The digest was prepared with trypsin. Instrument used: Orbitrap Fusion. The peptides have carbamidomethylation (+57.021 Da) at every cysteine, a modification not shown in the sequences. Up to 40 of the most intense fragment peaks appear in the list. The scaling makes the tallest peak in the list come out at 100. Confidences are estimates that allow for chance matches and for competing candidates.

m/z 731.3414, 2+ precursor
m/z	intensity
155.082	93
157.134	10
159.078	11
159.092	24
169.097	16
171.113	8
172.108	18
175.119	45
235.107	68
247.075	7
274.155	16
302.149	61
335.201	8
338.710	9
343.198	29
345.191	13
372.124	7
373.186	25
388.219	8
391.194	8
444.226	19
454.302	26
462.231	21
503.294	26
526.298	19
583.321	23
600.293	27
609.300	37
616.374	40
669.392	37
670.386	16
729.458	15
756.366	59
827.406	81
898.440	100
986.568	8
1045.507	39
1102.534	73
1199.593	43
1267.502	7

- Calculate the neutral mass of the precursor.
  1460.668 Da = 2 × (m/z − 1.00728).

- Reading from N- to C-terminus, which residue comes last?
  It is arginine (R).

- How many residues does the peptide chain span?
  Residues: 13.

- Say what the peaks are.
  - int(PG), 155.082
- int(AS), 159.078
- y_1, 175.119
- a_2, 235.107
- int(FPG), 302.149
- y_3-H2O, 373.186
- y_3, 391.194
- y_4-H2O, 444.226
- y_4, 462.231
- y_11 2+, 600.293
- y_5, 609.300
- y_6, 756.366
- y_7, 827.406
- y_8, 898.440
- y_9, 1045.507
- y_10, 1102.534
- y_11, 1199.593

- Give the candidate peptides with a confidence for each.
  DFPGFAAFFASER, probability 0.99

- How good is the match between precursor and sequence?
  With a calculated m/z of 731.3435, the error comes to -2.9 ppm.

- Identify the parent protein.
  Acetyltransferase, GNAT family (SPO3247, Q5LNF8, Ruegeria pomeroyi), residues 21 to 33.

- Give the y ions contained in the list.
  y1, y3, y4, y5, y6, y7, y8, y9, y10 and y11.

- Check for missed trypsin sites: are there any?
  No.